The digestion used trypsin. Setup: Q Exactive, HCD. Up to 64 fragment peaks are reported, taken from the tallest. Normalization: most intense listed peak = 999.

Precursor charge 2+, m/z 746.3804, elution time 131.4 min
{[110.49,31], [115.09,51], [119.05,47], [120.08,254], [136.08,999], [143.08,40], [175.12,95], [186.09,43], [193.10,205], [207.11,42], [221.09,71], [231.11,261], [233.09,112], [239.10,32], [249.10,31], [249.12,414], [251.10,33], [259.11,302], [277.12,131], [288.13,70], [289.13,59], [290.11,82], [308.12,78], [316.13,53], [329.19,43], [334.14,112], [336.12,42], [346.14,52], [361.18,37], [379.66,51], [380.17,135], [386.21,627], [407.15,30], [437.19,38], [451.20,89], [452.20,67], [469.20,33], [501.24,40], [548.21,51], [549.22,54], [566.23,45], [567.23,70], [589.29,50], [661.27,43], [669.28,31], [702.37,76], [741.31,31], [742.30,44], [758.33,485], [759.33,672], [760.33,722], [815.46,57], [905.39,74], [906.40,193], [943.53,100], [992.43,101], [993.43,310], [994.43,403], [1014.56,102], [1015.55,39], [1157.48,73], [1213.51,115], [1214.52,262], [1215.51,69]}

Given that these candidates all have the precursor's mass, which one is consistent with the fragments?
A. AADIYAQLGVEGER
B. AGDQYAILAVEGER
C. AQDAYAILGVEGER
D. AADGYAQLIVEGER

Answer D: AADGYAQLIVEGER.

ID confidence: almost certain
Fragment ions:
imm(Y) 136.08
y9 1014.56
y8 943.53
y1 175.12
y6 702.37
y7 815.46
a2 115.09
y5 589.29
b2 143.08
y3 361.18